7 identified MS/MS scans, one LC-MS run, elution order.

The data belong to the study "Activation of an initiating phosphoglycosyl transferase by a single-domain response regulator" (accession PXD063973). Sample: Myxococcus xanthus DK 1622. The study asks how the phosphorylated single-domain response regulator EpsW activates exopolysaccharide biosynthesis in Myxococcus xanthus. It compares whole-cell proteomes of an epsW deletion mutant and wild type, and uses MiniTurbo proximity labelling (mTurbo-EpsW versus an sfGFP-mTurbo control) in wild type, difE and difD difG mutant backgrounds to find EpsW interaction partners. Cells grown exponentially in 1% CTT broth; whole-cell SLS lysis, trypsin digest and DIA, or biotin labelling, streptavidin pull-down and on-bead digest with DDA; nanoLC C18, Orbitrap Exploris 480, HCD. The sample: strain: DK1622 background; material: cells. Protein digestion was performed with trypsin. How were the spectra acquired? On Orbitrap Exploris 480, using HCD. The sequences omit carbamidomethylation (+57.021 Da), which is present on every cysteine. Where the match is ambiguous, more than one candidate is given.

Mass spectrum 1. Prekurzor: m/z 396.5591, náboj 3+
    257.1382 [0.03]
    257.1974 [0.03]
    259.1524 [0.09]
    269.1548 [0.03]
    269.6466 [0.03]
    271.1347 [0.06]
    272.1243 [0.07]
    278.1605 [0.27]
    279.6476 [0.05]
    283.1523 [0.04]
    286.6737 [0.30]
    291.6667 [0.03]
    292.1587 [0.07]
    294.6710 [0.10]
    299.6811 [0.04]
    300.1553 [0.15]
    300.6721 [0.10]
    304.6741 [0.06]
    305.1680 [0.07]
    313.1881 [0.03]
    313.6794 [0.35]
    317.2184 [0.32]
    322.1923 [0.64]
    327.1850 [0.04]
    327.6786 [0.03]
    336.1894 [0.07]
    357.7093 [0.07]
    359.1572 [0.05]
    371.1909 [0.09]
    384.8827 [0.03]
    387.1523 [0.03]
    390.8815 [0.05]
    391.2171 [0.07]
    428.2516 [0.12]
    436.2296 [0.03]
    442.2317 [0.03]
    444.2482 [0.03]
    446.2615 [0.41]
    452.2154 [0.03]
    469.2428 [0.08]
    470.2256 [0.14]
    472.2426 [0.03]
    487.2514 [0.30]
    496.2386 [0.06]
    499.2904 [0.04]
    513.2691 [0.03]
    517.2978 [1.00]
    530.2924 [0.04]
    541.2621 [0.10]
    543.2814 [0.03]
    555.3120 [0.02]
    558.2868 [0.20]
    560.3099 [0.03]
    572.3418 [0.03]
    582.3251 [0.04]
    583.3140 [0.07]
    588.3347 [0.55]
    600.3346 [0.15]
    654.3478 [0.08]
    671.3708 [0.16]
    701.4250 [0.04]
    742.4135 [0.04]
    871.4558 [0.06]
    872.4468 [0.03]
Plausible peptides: {"KKDDLAAEVAK": 0.99}
PTMs: none; Intensity explained: 64%; Source protein: Elongation factor Ts (tsf, Q1D1I0); Protein's organism: Myxococcus xanthus
Annotation:
    257.1382 [0.03] none
    257.1974 [0.03] b2
    259.1524 [0.09] y5++
    269.1548 [0.03] none
    269.6466 [0.03] none
    271.1347 [0.06] none
    272.1243 [0.07] int. AAE
    278.1605 [0.27] none
    279.6476 [0.05] none
    283.1523 [0.04] none
    286.6737 [0.30] none
    291.6667 [0.03] b5-H2O++
    292.1587 [0.07] b5-NH3++
    294.6710 [0.10] y6++
    299.6811 [0.04] none
    300.1553 [0.15] int. DLA
    300.6721 [0.10] b5++
    304.6741 [0.06] none
    305.1680 [0.07] none
    313.1881 [0.03] none
    313.6794 [0.35] none
    317.2184 [0.32] y3
    322.1923 [0.64] none
    327.1850 [0.04] b6-H2O++
    327.6786 [0.03] b6-NH3++
    336.1894 [0.07] b6++
    357.7093 [0.07] none
    359.1572 [0.05] int. KDD
    371.1909 [0.09] int. DLAA
    384.8827 [0.03] none
    387.1523 [0.03] none
    390.8815 [0.05] parent-NH3+++
    391.2171 [0.07] parent-NH3+++ isotope
    428.2516 [0.12] y4-H2O
    436.2296 [0.03] b8++
    442.2317 [0.03] none
    444.2482 [0.03] none
    446.2615 [0.41] y4
    452.2154 [0.03] none
    469.2428 [0.08] b4-H2O
    470.2256 [0.14] b4-NH3
    472.2426 [0.03] int. KDDL
    487.2514 [0.30] b4
    496.2386 [0.06] none
    499.2904 [0.04] y5-H2O
    513.2691 [0.03] none
    517.2978 [1.00] y5
    530.2924 [0.04] y10++
    541.2621 [0.10] none
    543.2814 [0.03] none
    555.3120 [0.02] none
    558.2868 [0.20] none
    560.3099 [0.03] none
    572.3418 [0.03] a5
    582.3251 [0.04] b5-H2O
    583.3140 [0.07] b5-NH3
    588.3347 [0.55] y6
    600.3346 [0.15] b5
    654.3478 [0.08] b6-NH3
    671.3708 [0.16] b6
    701.4250 [0.04] y7
    742.4135 [0.04] b7
    871.4558 [0.06] b8
    872.4468 [0.03] none

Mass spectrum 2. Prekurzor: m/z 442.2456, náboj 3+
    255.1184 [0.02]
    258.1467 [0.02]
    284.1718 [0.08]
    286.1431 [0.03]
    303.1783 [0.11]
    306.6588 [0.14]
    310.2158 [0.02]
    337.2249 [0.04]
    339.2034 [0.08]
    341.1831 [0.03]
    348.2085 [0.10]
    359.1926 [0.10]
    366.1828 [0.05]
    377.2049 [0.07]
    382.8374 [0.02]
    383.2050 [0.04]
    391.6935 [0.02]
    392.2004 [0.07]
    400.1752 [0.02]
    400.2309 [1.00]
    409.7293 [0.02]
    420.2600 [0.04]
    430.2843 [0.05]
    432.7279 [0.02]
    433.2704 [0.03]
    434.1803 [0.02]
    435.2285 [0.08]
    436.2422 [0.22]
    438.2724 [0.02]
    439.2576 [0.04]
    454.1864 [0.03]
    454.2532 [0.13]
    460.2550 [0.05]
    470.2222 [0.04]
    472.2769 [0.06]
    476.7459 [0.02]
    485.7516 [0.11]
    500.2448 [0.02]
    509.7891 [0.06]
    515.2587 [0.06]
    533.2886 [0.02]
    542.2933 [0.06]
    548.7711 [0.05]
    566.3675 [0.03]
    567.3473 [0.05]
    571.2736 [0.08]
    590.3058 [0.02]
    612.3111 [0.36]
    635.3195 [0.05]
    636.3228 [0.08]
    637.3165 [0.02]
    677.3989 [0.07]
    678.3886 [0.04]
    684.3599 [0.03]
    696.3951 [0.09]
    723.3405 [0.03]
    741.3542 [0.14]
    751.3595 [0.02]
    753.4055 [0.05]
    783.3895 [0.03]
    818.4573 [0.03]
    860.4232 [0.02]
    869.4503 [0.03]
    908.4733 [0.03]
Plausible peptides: {"QLITKEPDPAGR": 0.99}
PTMs: none; Intensity explained: 70%; Source protein: Uncharacterized protein (MXAN_0810, Q1DE50); Protein's organism: Myxococcus xanthus
Annotation:
    255.1184 [0.02] none
    258.1467 [0.02] int. KE
    284.1718 [0.08] none
    286.1431 [0.03] none
    303.1783 [0.11] y3
    306.6588 [0.14] y6++
    310.2158 [0.02] none
    337.2249 [0.04] b3-H2O
    339.2034 [0.08] none
    341.1831 [0.03] int. TKE-H2O
    348.2085 [0.10] b6-H2O++
    359.1926 [0.10] int. TKE
    366.1828 [0.05] none
    377.2049 [0.07] none
    382.8374 [0.02] none
    383.2050 [0.04] y4-NH3
    391.6935 [0.02] none
    392.2004 [0.07] none
    400.1752 [0.02] none
    400.2309 [1.00] y4
    409.7293 [0.02] none
    420.2600 [0.04] none
    430.2843 [0.05] none
    432.7279 [0.02] none
    433.2704 [0.03] none
    434.1803 [0.02] none
    435.2285 [0.08] y8++
    436.2422 [0.22] parent-H2O+++
    438.2724 [0.02] b4-H2O
    439.2576 [0.04] b4-NH3
    454.1864 [0.03] none
    454.2532 [0.13] b8-H2O++
    460.2550 [0.05] none
    470.2222 [0.04] int. KEPD
    472.2769 [0.06] int. ITKE
    476.7459 [0.02] y9-H2O++
    485.7516 [0.11] y9++
    500.2448 [0.02] none
    509.7891 [0.06] none
    515.2587 [0.06] y5
    533.2886 [0.02] y10-H2O++
    542.2933 [0.06] y10++
    548.7711 [0.05] none
    566.3675 [0.03] b5-H2O
    567.3473 [0.05] b5-NH3
    571.2736 [0.08] none
    590.3058 [0.02] none
    612.3111 [0.36] y6
    635.3195 [0.05] none
    636.3228 [0.08] none
    637.3165 [0.02] none
    677.3989 [0.07] none
    678.3886 [0.04] none
    684.3599 [0.03] none
    696.3951 [0.09] b6-NH3
    723.3405 [0.03] y7-H2O
    741.3542 [0.14] y7
    751.3595 [0.02] none
    753.4055 [0.05] none
    783.3895 [0.03] none
    818.4573 [0.03] none
    860.4232 [0.02] none
    869.4503 [0.03] y8
    908.4733 [0.03] b8-NH3

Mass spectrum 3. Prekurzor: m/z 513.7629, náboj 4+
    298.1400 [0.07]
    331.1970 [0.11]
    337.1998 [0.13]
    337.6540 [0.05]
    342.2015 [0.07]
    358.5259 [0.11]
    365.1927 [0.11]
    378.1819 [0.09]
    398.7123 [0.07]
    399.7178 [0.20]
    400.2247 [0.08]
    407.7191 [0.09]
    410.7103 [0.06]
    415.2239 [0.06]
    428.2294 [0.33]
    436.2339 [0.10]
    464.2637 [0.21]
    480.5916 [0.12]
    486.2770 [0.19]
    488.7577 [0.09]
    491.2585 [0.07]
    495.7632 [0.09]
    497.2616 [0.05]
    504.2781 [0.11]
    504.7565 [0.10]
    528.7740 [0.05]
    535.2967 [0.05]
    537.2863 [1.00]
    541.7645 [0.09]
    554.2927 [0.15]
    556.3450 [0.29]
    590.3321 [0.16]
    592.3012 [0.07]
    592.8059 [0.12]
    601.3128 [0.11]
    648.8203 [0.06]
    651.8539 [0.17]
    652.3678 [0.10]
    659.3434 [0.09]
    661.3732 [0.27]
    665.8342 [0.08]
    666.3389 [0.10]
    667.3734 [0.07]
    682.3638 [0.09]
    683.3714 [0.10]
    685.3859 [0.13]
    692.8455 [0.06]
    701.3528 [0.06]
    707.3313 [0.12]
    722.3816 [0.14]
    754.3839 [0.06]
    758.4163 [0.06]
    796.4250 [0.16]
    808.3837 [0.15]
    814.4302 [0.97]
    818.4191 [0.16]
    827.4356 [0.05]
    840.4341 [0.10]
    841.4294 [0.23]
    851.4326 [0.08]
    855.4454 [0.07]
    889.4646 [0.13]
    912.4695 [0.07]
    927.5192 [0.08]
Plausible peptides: {"AKPEAGPAEQPFTYPHRR": 0.90}
PTMs: none; Intensity explained: 25%; Source protein: L-lysine 2,3-aminomutase (MXAN_4699, Q1D3A8); Protein's organism: Myxococcus xanthus
Annotation:
    298.1400 [0.07] int. PEA
    331.1970 [0.11] none
    337.1998 [0.13] none
    337.6540 [0.05] none
    342.2015 [0.07] none
    358.5259 [0.11] y8+++
    365.1927 [0.11] none
    378.1819 [0.09] none
    398.7123 [0.07] none
    399.7178 [0.20] none
    400.2247 [0.08] none
    407.7191 [0.09] none
    410.7103 [0.06] none
    415.2239 [0.06] y6++
    428.2294 [0.33] none
    436.2339 [0.10] none
    464.2637 [0.21] none
    480.5916 [0.12] none
    486.2770 [0.19] none
    488.7577 [0.09] y7++
    491.2585 [0.07] none
    495.7632 [0.09] none
    497.2616 [0.05] none
    504.2781 [0.11] none
    504.7565 [0.10] none
    528.7740 [0.05] y8-NH3++
    535.2967 [0.05] none
    537.2863 [1.00] y8++
    541.7645 [0.09] none
    554.2927 [0.15] b6
    556.3450 [0.29] none
    590.3321 [0.16] none
    592.3012 [0.07] none
    592.8059 [0.12] y9-NH3++
    601.3128 [0.11] y9++
    648.8203 [0.06] none
    651.8539 [0.17] none
    652.3678 [0.10] none
    659.3434 [0.09] none
    661.3732 [0.27] none
    665.8342 [0.08] y10++
    666.3389 [0.10] y10++ isotope
    667.3734 [0.07] none
    682.3638 [0.09] none
    683.3714 [0.10] none
    685.3859 [0.13] none
    692.8455 [0.06] y11-NH3++
    701.3528 [0.06] y11++
    707.3313 [0.12] none
    722.3816 [0.14] b8
    754.3839 [0.06] none
    758.4163 [0.06] none
    796.4250 [0.16] none
    808.3837 [0.15] none
    814.4302 [0.97] none
    818.4191 [0.16] none
    827.4356 [0.05] none
    840.4341 [0.10] none
    841.4294 [0.23] none
    851.4326 [0.08] none
    855.4454 [0.07] none
    889.4646 [0.13] none
    912.4695 [0.07] none
    927.5192 [0.08] none
Apparently also in the isolation window: GLGHAVLCAK (2+), giving b4 365.1927, y3 378.1819, b6 535.2967, y5 590.3321, y6 661.3732, y8 855.4454

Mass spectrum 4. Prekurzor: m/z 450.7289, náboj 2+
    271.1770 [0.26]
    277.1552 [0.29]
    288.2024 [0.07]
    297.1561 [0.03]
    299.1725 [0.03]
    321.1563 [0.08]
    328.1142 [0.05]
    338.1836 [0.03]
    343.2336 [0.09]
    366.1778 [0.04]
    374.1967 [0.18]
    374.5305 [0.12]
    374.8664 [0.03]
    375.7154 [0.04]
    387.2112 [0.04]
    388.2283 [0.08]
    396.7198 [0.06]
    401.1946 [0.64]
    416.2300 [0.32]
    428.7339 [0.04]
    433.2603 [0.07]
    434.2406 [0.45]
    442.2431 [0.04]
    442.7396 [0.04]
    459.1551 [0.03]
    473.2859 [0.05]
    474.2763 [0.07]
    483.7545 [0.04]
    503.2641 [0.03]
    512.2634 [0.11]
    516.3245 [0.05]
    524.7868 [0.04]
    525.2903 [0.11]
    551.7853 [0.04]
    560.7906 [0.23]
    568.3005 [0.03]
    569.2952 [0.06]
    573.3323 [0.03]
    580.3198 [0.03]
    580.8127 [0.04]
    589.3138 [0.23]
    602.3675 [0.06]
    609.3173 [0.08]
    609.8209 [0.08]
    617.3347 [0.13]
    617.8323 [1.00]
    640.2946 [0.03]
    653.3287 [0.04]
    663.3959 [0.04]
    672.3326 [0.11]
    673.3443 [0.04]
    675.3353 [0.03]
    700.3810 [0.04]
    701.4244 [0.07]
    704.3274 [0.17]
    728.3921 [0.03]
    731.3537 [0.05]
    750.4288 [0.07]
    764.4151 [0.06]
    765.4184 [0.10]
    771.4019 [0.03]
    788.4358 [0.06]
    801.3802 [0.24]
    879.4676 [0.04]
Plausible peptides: {"VPDDMPVK": 0.95}
PTMs: none; Intensity explained: 17%; Source protein: General secretion pathway protein L (MXAN_2504, Q1D9F0); Protein's organism: Myxococcus xanthus
Annotation:
    271.1770 [0.26] none
    277.1552 [0.29] none
    288.2024 [0.07] none
    297.1561 [0.03] none
    299.1725 [0.03] none
    321.1563 [0.08] none
    328.1142 [0.05] none
    338.1836 [0.03] none
    343.2336 [0.09] y3
    366.1778 [0.04] none
    374.1967 [0.18] none
    374.5305 [0.12] none
    374.8664 [0.03] none
    375.7154 [0.04] none
    387.2112 [0.04] none
    388.2283 [0.08] none
    396.7198 [0.06] none
    401.1946 [0.64] y7++
    416.2300 [0.32] none
    428.7339 [0.04] none
    433.2603 [0.07] none
    434.2406 [0.45] none
    442.2431 [0.04] none
    442.7396 [0.04] none
    459.1551 [0.03] none
    473.2859 [0.05] none
    474.2763 [0.07] y4
    483.7545 [0.04] none
    503.2641 [0.03] none
    512.2634 [0.11] none
    516.3245 [0.05] none
    524.7868 [0.04] none
    525.2903 [0.11] none
    551.7853 [0.04] none
    560.7906 [0.23] none
    568.3005 [0.03] none
    569.2952 [0.06] none
    573.3323 [0.03] none
    580.3198 [0.03] none
    580.8127 [0.04] none
    589.3138 [0.23] none
    602.3675 [0.06] none
    609.3173 [0.08] none
    609.8209 [0.08] none
    617.3347 [0.13] none
    617.8323 [1.00] none
    640.2946 [0.03] none
    653.3287 [0.04] none
    663.3959 [0.04] none
    672.3326 [0.11] none
    673.3443 [0.04] none
    675.3353 [0.03] none
    700.3810 [0.04] none
    701.4244 [0.07] none
    704.3274 [0.17] y6
    728.3921 [0.03] none
    731.3537 [0.05] none
    750.4288 [0.07] none
    764.4151 [0.06] none
    765.4184 [0.10] none
    771.4019 [0.03] none
    788.4358 [0.06] none
    801.3802 [0.24] y7
    879.4676 [0.04] none
Apparently also in the isolation window: IDPGSESFKVNR (3+), giving y3 388.2283, y4 516.3245, y5 663.3959, y6 750.4288, y7 879.4676

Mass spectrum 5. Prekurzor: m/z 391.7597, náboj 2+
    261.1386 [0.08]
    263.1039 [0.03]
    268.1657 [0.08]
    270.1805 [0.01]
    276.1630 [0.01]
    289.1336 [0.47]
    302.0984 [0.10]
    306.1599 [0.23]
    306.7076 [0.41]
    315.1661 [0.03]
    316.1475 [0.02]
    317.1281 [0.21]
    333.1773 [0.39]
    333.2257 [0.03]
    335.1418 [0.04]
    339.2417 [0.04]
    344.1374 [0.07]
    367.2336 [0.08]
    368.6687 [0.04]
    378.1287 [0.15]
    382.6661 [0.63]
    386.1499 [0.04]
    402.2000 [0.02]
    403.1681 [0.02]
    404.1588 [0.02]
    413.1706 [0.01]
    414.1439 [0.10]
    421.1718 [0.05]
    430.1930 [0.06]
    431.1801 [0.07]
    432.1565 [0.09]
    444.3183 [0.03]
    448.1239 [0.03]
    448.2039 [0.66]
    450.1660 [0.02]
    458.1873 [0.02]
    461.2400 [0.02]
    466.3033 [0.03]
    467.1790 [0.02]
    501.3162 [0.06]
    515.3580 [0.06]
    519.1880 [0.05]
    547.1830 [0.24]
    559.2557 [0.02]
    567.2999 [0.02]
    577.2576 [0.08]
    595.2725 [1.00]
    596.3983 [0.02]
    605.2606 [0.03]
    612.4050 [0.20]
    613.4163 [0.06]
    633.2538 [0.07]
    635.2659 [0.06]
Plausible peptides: {"AVPAVVVK": 0.90}
PTMs: none; Intensity explained: 12%; Source protein: Aminomethyltransferase (gcvT, Q1D7X4); Protein's organism: Myxococcus xanthus
Annotation:
    261.1386 [0.08] none
    263.1039 [0.03] none
    268.1657 [0.08] b3
    270.1805 [0.01] none
    276.1630 [0.01] none
    289.1336 [0.47] none
    302.0984 [0.10] none
    306.1599 [0.23] none
    306.7076 [0.41] y6++
    315.1661 [0.03] none
    316.1475 [0.02] none
    317.1281 [0.21] none
    333.1773 [0.39] none
    333.2257 [0.03] none
    335.1418 [0.04] none
    339.2417 [0.04] none
    344.1374 [0.07] none
    367.2336 [0.08] none
    368.6687 [0.04] none
    378.1287 [0.15] none
    382.6661 [0.63] none
    386.1499 [0.04] none
    402.2000 [0.02] none
    403.1681 [0.02] none
    404.1588 [0.02] none
    413.1706 [0.01] none
    414.1439 [0.10] none
    421.1718 [0.05] none
    430.1930 [0.06] none
    431.1801 [0.07] none
    432.1565 [0.09] none
    444.3183 [0.03] y4
    448.1239 [0.03] none
    448.2039 [0.66] none
    450.1660 [0.02] none
    458.1873 [0.02] none
    461.2400 [0.02] none
    466.3033 [0.03] none
    467.1790 [0.02] none
    501.3162 [0.06] none
    515.3580 [0.06] y5
    519.1880 [0.05] none
    547.1830 [0.24] none
    559.2557 [0.02] none
    567.2999 [0.02] none
    577.2576 [0.08] none
    595.2725 [1.00] none
    596.3983 [0.02] none
    605.2606 [0.03] none
    612.4050 [0.20] y6
    613.4163 [0.06] none
    633.2538 [0.07] none
    635.2659 [0.06] none

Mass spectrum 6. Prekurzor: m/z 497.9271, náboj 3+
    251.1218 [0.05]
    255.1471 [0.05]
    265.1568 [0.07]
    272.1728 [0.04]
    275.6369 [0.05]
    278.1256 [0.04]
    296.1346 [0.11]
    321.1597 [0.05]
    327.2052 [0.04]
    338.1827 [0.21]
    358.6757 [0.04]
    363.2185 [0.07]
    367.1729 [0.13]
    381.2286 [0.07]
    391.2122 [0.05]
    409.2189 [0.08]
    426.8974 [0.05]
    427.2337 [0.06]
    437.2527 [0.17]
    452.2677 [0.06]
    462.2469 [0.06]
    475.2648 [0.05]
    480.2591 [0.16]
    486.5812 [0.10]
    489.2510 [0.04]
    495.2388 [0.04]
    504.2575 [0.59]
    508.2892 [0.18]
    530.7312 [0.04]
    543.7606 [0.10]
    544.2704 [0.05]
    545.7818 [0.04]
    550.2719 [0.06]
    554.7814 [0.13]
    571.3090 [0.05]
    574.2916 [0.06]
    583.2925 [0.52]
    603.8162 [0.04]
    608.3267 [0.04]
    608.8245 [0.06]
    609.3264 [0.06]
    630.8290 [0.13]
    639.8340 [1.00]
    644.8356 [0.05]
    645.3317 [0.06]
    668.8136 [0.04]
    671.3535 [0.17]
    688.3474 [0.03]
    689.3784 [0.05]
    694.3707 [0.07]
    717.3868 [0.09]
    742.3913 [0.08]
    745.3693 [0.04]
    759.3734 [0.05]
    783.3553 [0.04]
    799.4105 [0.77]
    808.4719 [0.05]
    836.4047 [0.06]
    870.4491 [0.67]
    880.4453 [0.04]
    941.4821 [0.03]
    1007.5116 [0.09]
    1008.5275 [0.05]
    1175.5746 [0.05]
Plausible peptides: {"NVIGTHAGAYAVYR": 0.99}
PTMs: none; Intensity explained: 69%; Source protein: GTP cyclohydrolase II (MXAN_0122, Q1DG18); Protein's organism: Myxococcus xanthus
Annotation:
    251.1218 [0.05] none
    255.1471 [0.05] none
    265.1568 [0.07] none
    272.1728 [0.04] none
    275.6369 [0.05] none
    278.1256 [0.04] int. GTH-H2O
    296.1346 [0.11] int. GTH
    321.1597 [0.05] y2-NH3
    327.2052 [0.04] b3
    338.1827 [0.21] y2
    358.6757 [0.04] none
    363.2185 [0.07] none
    367.1729 [0.13] int. GTHA
    381.2286 [0.07] none
    391.2122 [0.05] none
    409.2189 [0.08] int. IGTH
    426.8974 [0.05] none
    427.2337 [0.06] none
    437.2527 [0.17] y3
    452.2677 [0.06] none
    462.2469 [0.06] none
    475.2648 [0.05] none
    480.2591 [0.16] none
    486.5812 [0.10] none
    489.2510 [0.04] none
    495.2388 [0.04] none
    504.2575 [0.59] y9++
    508.2892 [0.18] y4
    530.7312 [0.04] none
    543.7606 [0.10] none
    544.2704 [0.05] none
    545.7818 [0.04] y10-H2O++
    550.2719 [0.06] none
    554.7814 [0.13] y10++
    571.3090 [0.05] none
    574.2916 [0.06] y11-H2O++
    583.2925 [0.52] y11++
    603.8162 [0.04] none
    608.3267 [0.04] none
    608.8245 [0.06] none
    609.3264 [0.06] none
    630.8290 [0.13] y12-H2O++
    639.8340 [1.00] y12++
    644.8356 [0.05] none
    645.3317 [0.06] none
    668.8136 [0.04] none
    671.3535 [0.17] y5
    688.3474 [0.03] none
    689.3784 [0.05] none
    694.3707 [0.07] none
    717.3868 [0.09] none
    742.3913 [0.08] y6
    745.3693 [0.04] none
    759.3734 [0.05] none
    783.3553 [0.04] none
    799.4105 [0.77] y7
    808.4719 [0.05] none
    836.4047 [0.06] none
    870.4491 [0.67] y8
    880.4453 [0.04] none
    941.4821 [0.03] none
    1007.5116 [0.09] y9
    1008.5275 [0.05] none
    1175.5746 [0.05] none

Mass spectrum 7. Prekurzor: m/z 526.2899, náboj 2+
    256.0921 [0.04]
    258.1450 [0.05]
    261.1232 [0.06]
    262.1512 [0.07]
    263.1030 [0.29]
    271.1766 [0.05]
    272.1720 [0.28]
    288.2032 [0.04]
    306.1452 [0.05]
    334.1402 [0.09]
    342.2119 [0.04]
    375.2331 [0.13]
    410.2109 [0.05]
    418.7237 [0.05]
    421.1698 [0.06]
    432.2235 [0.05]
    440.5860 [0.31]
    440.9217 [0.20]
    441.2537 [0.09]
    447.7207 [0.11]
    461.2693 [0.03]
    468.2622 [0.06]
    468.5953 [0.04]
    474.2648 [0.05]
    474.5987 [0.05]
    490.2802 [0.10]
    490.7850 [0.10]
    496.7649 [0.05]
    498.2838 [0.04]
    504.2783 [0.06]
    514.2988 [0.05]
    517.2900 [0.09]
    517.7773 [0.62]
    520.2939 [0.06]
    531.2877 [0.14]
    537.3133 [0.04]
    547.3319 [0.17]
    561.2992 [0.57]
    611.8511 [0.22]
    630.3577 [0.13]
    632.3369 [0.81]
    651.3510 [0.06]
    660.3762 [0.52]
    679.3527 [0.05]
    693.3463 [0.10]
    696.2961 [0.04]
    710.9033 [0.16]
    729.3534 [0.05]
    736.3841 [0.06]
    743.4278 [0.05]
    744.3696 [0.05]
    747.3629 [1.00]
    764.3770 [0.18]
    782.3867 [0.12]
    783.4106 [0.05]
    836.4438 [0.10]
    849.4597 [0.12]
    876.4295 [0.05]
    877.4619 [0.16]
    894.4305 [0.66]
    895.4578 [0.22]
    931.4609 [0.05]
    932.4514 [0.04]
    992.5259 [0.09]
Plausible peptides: {"RLYEMALR": 0.99}
PTMs: none; Intensity explained: 18%; Source protein: FKBP-type peptidyl-prolyl isomerase, trigger factor family (MXAN_1178, Q1DD35); Protein's organism: Myxococcus xanthus
Annotation:
    256.0921 [0.04] none
    258.1450 [0.05] none
    261.1232 [0.06] none
    262.1512 [0.07] none
    263.1030 [0.29] none
    271.1766 [0.05] y2-NH3
    272.1720 [0.28] none
    288.2032 [0.04] y2
    306.1452 [0.05] none
    334.1402 [0.09] none
    342.2119 [0.04] y3-NH3
    375.2331 [0.13] none
    410.2109 [0.05] none
    418.7237 [0.05] none
    421.1698 [0.06] none
    432.2235 [0.05] none
    440.5860 [0.31] none
    440.9217 [0.20] none
    441.2537 [0.09] none
    447.7207 [0.11] none
    461.2693 [0.03] none
    468.2622 [0.06] none
    468.5953 [0.04] none
    474.2648 [0.05] none
    474.5987 [0.05] none
    490.2802 [0.10] y4
    490.7850 [0.10] none
    496.7649 [0.05] none
    498.2838 [0.04] none
    504.2783 [0.06] none
    514.2988 [0.05] none
    517.2900 [0.09] parent-H2O++
    517.7773 [0.62] parent-NH3++
    520.2939 [0.06] none
    531.2877 [0.14] none
    537.3133 [0.04] none
    547.3319 [0.17] none
    561.2992 [0.57] none
    611.8511 [0.22] none
    630.3577 [0.13] none
    632.3369 [0.81] none
    651.3510 [0.06] none
    660.3762 [0.52] none
    679.3527 [0.05] none
    693.3463 [0.10] b5
    696.2961 [0.04] none
    710.9033 [0.16] none
    729.3534 [0.05] none
    736.3841 [0.06] a6
    743.4278 [0.05] none
    744.3696 [0.05] none
    747.3629 [1.00] none
    764.3770 [0.18] b6
    782.3867 [0.12] y6
    783.4106 [0.05] none
    836.4438 [0.10] none
    849.4597 [0.12] a7
    876.4295 [0.05] none
    877.4619 [0.16] b7
    894.4305 [0.66] none
    895.4578 [0.22] none
    931.4609 [0.05] none
    932.4514 [0.04] none
    992.5259 [0.09] none
Apparently also in the isolation window: SAFDAGELSR (2+), giving y2 262.1512, b3 306.1452, y3 375.2331, b4 421.1698, y4 504.2783, y5 561.2992, y6 632.3369, y7 747.3629, y8 894.4305